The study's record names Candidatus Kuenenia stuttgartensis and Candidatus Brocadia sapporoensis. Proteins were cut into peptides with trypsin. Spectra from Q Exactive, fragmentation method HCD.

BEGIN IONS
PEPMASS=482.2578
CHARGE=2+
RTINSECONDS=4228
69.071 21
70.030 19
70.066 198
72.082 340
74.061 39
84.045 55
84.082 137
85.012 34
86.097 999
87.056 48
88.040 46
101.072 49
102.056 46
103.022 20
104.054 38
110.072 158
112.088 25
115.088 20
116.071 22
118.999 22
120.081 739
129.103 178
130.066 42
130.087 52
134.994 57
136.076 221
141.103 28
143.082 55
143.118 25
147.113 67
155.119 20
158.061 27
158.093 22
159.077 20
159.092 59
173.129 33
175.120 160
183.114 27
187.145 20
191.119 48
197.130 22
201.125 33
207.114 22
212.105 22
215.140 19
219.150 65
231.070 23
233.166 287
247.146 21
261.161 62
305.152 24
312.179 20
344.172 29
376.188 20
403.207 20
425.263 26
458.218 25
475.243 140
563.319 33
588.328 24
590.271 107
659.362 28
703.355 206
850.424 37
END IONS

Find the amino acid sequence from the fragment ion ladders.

In neutral form, the 2+ precursor at m/z 482.2578 has a mass of 962.501 Da.

y series read C-terminus first; origin at water plus a proton (19.018):
y1 175.120: +156.102 = R
y3 475.243: +300.123 = possibly H + Y, or N + W (order not shown)
y4 590.271: +115.028 = D
y5 703.355: +113.084 = L/I
y6 850.424: +147.069 = F
From the end of the y ladder to the whole peptide (MH+): 113.08 = L/I

Reading, N- to C-terminus: LFLD<300.123>R (unresolved stretches are given as masses). I and L are not distinguished.

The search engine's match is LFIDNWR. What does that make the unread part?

- NW: calculated 300.122, observed 300.123
Its calculated mass is 962.497 Da, and the precursor gives 962.501.

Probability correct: 0.99
Labelled peaks: 175.120: y1+ | 475.243: y3+ | 590.271: y4+ | 703.355: y5+ | 850.424: y6+ | 261.161: b2+ | 158.093: y1-NH3+ | 344.172: y2-NH3+ | 458.218: y3-NH3+ | 233.166: a2+ | 376.188: internal FID | 86.097: imm L/I | 87.056: imm N | 88.040: imm D | 112.088: imm R-NH3 | 120.081: imm F | 159.092: imm W